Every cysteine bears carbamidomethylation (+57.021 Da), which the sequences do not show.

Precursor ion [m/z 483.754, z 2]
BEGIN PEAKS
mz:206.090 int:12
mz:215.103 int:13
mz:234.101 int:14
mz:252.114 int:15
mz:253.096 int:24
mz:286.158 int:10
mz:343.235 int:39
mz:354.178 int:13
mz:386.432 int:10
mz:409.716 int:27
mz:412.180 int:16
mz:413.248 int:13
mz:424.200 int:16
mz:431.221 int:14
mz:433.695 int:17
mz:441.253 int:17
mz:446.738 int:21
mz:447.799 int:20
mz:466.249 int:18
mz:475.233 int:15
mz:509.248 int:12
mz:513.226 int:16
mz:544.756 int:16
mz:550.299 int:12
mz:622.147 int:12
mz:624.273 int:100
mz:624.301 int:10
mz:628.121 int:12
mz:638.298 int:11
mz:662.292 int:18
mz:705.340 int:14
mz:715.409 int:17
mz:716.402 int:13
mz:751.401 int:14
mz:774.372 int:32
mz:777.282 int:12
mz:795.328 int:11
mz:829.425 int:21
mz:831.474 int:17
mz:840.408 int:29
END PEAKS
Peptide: HNSAVDPVK
Certainty: 99%
Monoisotopic mass: 965.4930 Da | Share of listed intensity explained: 29% | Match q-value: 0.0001 | Protein: PepS, aminopeptidase (pepS, Q57AB6) | Species: Brucella abortus
Assignments:
BEGIN PEAKS
mz:206.090 int:12 = none
mz:215.103 int:13 = none
mz:234.101 int:14 = b2-H2O
mz:252.114 int:15 = none
mz:253.096 int:24 = none
mz:286.158 int:10 = none
mz:343.235 int:39 = y3
mz:354.178 int:13 = none
mz:386.432 int:10 = none
mz:409.716 int:27 = none
mz:412.180 int:16 = none
mz:413.248 int:13 = none
mz:424.200 int:16 = none
mz:431.221 int:14 = none
mz:433.695 int:17 = none
mz:441.253 int:17 = none
mz:446.738 int:21 = none
mz:447.799 int:20 = none
mz:466.249 int:18 = none
mz:475.233 int:15 = p-NH3^2
mz:509.248 int:12 = b5
mz:513.226 int:16 = none
mz:544.756 int:16 = none
mz:550.299 int:12 = none
mz:622.147 int:12 = none
mz:624.273 int:100 = b6
mz:624.301 int:10 = none
mz:628.121 int:12 = none
mz:638.298 int:11 = none
mz:662.292 int:18 = none
mz:705.340 int:14 = none
mz:715.409 int:17 = y7
mz:716.402 int:13 = none
mz:751.401 int:14 = none
mz:774.372 int:32 = none
mz:777.282 int:12 = none
mz:795.328 int:11 = none
mz:829.425 int:21 = y8
mz:831.474 int:17 = none
mz:840.408 int:29 = none
END PEAKS

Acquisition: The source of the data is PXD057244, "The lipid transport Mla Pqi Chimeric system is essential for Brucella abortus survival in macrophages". Sample species: Brucella abortus. The study characterises Mpc, a lipid transport complex with homology to the Mla and Pqi systems, in Brucella abortus, looking at its roles in envelope stress tolerance, macrophage survival and outer membrane vesicle lipid composition. This proteomics dataset is a Strep-tag pull-down of MpcA from a strain carrying chromosomal MpcA-StrepTag, used to identify its interaction partners. Recorded for this sample: material: cell lysate; extract: Strep-tag affinity pull-down of MpcA (MagStrep XT beads). Protein digestion was performed with trypsin. The mass spectrometer used for acquisition was timsTOF Pro.